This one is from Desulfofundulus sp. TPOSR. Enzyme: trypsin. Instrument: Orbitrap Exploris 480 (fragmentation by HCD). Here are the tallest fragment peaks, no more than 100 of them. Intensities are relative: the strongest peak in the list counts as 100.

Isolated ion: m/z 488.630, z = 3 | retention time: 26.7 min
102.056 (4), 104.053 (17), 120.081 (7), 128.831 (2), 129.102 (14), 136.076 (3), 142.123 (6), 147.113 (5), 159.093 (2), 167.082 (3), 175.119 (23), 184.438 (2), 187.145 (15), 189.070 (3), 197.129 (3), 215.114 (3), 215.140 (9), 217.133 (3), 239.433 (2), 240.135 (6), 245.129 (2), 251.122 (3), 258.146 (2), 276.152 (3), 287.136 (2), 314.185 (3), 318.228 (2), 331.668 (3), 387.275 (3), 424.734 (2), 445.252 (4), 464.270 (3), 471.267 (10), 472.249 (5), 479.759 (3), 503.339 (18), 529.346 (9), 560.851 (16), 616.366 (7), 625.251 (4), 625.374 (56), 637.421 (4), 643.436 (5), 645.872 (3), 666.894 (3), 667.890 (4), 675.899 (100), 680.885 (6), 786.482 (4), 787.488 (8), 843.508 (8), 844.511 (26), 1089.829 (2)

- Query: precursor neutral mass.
  With 1.00728 as the proton mass, (m/z − 1.00728) × 3 = 1462.868 Da.

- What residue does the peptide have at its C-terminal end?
  It is arginine (R).

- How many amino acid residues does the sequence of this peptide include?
  A total of 12 residues.

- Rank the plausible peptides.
  ITEDVLRHIIVR - 0.99

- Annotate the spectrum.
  {"175.119": "y1+", "387.275": "y3+", "637.421": "y5+", "503.339": "y8++", "560.851": "y9++", "625.374": "y10++", "675.899": "y11++", "215.140": "b2+", "616.366": "y10-H2O++", "666.894": "y11-H2O++", "197.129": "b2-H2O+", "187.145": "a2+", "102.056": "E immonium"}

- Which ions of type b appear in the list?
  b2.

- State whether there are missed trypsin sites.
  Missed after R7; count 1.